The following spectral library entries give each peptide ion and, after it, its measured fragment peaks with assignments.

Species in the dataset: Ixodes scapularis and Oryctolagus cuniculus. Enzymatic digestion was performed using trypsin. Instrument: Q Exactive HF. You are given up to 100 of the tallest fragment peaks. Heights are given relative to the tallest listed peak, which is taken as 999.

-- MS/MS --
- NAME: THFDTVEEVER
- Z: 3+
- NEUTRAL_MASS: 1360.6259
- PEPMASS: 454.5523
m/z	INTENSITY	Annotation
101.072	30
102.056	277	imm. E
104.071	103
110.072	78	imm. H
112.088	11	imm. R-NH3
115.088	27
116.072	41
120.081	208	imm. F
122.082	999
127.087	14
128.083	15
129.066	15
129.103	203
130.051	33
130.087	52
133.061	41
136.077	51
144.064	62
145.098	27
147.114	64
157.135	17
158.093	39	y1-NH3
159.078	13
167.094	18
173.093	14
175.120	471	y1
177.104	33
183.114	68	int. TV-H2O
195.091	67
201.124	52	int. TV
202.119	23	y3++
211.108	16	int. VE-H2O
213.089	14
218.150	49
221.105	29	b2-H2O
222.088	38
222.124	14
226.120	13
229.119	37	int. VE
231.151	12
239.115	290	b2
239.151	73
240.135	46
241.083	83	int. EE-H2O
246.156	33
259.093	34	int. EE
260.198	15
263.103	14	int. FD
269.126	40
272.971	211
278.631	27
285.136	28	int. HF
286.153	73	y2-H2O
287.137	42	y2-NH3
289.047	39
292.627	12	b5-H2O++
296.068	92
301.141	85
301.639	16
304.164	269	y2
312.157	40
328.661	14
340.152	39
347.132	29
352.186	37
367.085	13
367.737	12
369.193	16
386.181	85	b3
387.197	14
393.227	115
400.162	30	int. HFD
403.232	335	y3
428.161	12
438.721	15
447.238	177
447.730	96
460.316	27
483.202	39	b4-H2O
501.211	126	b4
508.256	81
514.266	92	y4-H2O
527.772	129
532.277	357	y4
556.259	17
558.232	13
566.237	39
574.265	37	a5
584.250	251	b5-H2O
602.260	253	b5
614.397	13
625.300	50
643.308	149	y5-H2O
655.321	217
661.320	513	y5
665.305	13
673.328	13
683.317	71	b6-H2O
701.325	61	b6
830.362	12
Confidence: confident, 99%